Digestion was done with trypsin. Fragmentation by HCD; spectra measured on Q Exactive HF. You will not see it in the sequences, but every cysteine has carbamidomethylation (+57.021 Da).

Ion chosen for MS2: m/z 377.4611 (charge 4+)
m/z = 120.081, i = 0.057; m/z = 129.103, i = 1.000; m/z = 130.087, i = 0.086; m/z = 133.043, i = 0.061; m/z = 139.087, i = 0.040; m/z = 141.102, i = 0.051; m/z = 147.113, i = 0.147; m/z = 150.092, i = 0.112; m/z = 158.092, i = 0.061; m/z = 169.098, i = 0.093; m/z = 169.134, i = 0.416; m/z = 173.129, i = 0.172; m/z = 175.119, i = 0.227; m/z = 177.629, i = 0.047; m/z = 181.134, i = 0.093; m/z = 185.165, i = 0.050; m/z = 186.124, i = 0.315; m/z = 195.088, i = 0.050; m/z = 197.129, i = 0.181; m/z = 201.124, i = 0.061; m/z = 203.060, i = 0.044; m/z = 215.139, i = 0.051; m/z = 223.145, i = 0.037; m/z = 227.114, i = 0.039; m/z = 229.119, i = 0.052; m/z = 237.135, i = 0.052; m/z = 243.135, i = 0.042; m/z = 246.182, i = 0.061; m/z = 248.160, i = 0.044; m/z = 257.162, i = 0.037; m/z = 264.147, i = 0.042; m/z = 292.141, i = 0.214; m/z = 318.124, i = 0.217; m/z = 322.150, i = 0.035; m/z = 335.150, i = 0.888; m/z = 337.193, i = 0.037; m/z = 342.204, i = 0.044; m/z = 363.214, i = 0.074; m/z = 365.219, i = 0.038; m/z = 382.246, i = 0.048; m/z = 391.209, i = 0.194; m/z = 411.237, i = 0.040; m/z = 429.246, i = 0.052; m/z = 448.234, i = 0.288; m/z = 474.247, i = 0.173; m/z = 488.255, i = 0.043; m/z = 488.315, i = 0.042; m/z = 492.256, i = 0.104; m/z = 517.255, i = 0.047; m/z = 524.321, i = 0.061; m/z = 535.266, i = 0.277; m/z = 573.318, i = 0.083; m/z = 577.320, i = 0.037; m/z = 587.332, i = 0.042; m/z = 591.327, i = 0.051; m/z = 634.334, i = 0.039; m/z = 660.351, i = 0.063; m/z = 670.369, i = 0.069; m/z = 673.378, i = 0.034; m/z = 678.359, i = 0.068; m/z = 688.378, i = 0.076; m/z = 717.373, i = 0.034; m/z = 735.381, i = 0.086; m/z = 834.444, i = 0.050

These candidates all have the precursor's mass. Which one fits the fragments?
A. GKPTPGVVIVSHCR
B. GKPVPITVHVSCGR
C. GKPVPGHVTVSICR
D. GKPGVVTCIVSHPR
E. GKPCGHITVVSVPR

C: GKPVPGHVTVSICR. Ion matches (b and y): 3 for A, 3 for B, 11 for C, 2 for D and 2 for E.

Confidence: 99%
Assigned peaks:
133.04: Imm-C(cam)
158.09: y1-NH3
169.10: b2-NH3
175.12: y1
186.12: b2
292.14: internal PGH
318.12: y2-NH3
335.15: y2
337.19: b7^2+
365.22: b4-NH3
382.25: b4
391.21: internal VPGH
448.23: y3
492.26: internal PGHVT
517.26: y4-H2O
535.27: y4
587.33: internal PVPGHV
591.33: internal PGHVTV
634.33: y5
673.38: b7
717.37: y6-H2O
735.38: y6
834.44: y7